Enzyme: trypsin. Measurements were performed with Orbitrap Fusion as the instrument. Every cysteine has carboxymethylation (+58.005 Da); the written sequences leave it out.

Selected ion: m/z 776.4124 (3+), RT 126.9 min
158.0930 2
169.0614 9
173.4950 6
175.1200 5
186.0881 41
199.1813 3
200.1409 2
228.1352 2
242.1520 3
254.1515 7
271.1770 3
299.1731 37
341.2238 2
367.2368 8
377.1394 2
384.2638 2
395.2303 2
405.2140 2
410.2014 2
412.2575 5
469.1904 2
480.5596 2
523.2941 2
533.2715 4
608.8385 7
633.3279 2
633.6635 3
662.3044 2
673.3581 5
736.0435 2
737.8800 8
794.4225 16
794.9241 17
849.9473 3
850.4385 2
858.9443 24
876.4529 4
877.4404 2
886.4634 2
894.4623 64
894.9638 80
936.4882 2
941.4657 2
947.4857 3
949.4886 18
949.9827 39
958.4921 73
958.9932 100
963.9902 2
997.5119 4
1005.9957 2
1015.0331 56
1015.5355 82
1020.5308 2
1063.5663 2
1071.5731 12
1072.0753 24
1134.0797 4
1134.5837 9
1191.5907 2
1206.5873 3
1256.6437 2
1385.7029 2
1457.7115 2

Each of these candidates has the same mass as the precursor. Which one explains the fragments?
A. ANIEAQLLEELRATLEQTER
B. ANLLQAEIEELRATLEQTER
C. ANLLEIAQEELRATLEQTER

B, that is, ANLLQAEIEELRATLEQTER.

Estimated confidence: almost certain
Identified fragments:
a2 158.0930
b2-NH3 169.0614
y1 175.1200
b2 186.0881
int NL-CO 200.1409
int NL 228.1352
int LQ 242.1520
a3 271.1770
b3 299.1731
a4 384.2638
b4-NH3 395.2303
y3 405.2140
b4 412.2575
b5-NH3 523.2941
y4 533.2715
y10²⁺ 608.8385
y5 662.3044
y11²⁺ 673.3581
y12²⁺ 737.8800
y13²⁺ 794.4225
y13²⁺ 13C 794.9241
y14-H2O²⁺ 849.9473
y14-NH3²⁺ 850.4385
y14²⁺ 858.9443
y7 876.4529
y15²⁺ 894.4623
y15²⁺ 13C 894.9638
y8 947.4857
y16-H2O²⁺ 949.4886
y16-NH3²⁺ 949.9827
y16²⁺ 958.4921
y16²⁺ 13C 958.9932
y17²⁺ 1015.0331
y17²⁺ 13C 1015.5355
y18²⁺ 1071.5731
y18²⁺ 13C 1072.0753
y12-NH3 1457.7115